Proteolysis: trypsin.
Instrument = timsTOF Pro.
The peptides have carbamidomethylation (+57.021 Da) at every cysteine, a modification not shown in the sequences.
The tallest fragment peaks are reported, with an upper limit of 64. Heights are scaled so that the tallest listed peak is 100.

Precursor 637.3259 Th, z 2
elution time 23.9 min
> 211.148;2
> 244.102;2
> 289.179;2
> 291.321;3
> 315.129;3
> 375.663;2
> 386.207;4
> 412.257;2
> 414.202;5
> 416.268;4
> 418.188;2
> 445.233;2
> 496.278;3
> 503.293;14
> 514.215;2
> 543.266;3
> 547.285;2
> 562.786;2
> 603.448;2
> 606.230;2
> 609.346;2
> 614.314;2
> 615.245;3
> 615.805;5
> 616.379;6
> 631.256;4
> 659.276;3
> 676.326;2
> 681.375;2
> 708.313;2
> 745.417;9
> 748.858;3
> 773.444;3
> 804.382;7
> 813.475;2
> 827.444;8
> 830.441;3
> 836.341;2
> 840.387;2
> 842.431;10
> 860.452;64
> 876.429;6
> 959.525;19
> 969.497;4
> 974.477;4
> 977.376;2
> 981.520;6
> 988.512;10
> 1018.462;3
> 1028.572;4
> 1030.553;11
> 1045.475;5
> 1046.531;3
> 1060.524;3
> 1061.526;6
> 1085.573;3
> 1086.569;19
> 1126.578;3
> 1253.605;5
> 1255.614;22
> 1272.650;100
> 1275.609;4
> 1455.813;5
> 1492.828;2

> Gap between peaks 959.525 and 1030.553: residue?
The gap equals 71.028 and corresponds to alanine (A), which has a residue mass of 71.037.

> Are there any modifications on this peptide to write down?
No modifications to list.

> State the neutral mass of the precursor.
Multiplying (m/z − 1.00728) by 2 gives a neutral mass of 1272.637 Da.

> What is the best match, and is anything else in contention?
GGEAVDELSGAIR
Est. probability: 99%

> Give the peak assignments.
y(8)+ 860.452
y(9)+ 959.525
y(5)+ 503.293
y(10)+ 1030.553
y(8)-H2O+ 842.431
y(7)+ 745.417
y(6)+ 616.379
b(5)+ 414.202
a(5)+ 386.207
y(4)+ 416.268
b(4)+ 315.129
b(9)-H2O+ 840.387

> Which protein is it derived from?
Thioredoxin (L914_10029, W2IW10), residues 275 to 287; it is shared, with other genes numbering 2.